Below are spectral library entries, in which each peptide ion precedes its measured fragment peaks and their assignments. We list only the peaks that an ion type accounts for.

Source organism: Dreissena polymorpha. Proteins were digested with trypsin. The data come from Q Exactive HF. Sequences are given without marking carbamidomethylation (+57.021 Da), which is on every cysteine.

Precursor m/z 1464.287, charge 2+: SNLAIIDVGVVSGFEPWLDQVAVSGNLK
* 202.082; 263 b2
* 315.166; 571 b3
* 368.193; 112 b4-H2O
* 369.177; 166 b4-NH3
* 386.203; 999 b4
* 397.222; 65 int PWL
* 431.260; 145 y4
* 481.274; 139 b5-H2O
* 482.258; 205 b5-NH3
* 499.287; 677 b5
* 512.252; 142 int PWLD
* 518.293; 677 y5
* 595.342; 135 b6-NH3
* 612.371; 184 b6
* 617.364; 243 y6
* 640.312; 129 int PWLDQ
* 688.398; 627 y7
* 727.398; 140 b7
* 739.375; 155 int PWLDQV
* 787.468; 151 y8
* 826.467; 183 b8
* 866.463; 122 b9-NH3
* 883.480; 229 b9
* 898.497; 186 y9-NH3
* 915.533; 436 y9
* 982.556; 199 b10
* 1030.552; 351 y10
* 1426.773; 964 y13
* 1537.790; 129 y14-H2O
* 1538.781; 157 y14-NH3
* 1555.812; 252 y14
* 1702.864; 168 y15
* 1759.910; 311 y16
* 1846.946; 556 y17
* 1946.016; 434 y18
* 2102.090; 424 y20
* 2316.182; 63 y22
Est. probability: 0.99

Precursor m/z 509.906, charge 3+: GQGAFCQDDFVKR
* 112.088; 27 imm. R-NH3
* 120.081; 999 imm. F
* 129.066; 220 int GA
* 133.043; 153 imm. C(cam)
* 158.092; 51 a2
* 169.061; 311 b2-NH3
* 175.119; 374 y1
* 186.087; 278 b2
* 226.082; 98 b3-NH3
* 243.109; 89 b3
* 275.178; 58 y4++
* 276.134; 55 int GAF
* 289.098; 80 int CQ
* 303.212; 173 y2
* 308.106; 75 int FC
* 332.693; 57 y5++
* 402.281; 127 y3
* 445.228; 54 y7-H2O++
* 445.722; 96 y7-NH3++
* 454.232; 26 y7++
* 525.248; 53 y8-H2O++
* 525.737; 74 y8-NH3++
* 534.249; 193 y8++
* 549.351; 280 y4
* 607.788; 100 y9++
* 664.378; 240 y5
* 671.814; 55 y11++
* 779.404; 327 y6
* 890.437; 127 y7-NH3
* 907.461; 345 y7
* 1050.468; 54 y8-NH3
* 1067.487; 245 y8
* 1214.558; 54 y9
Est. probability: 0.99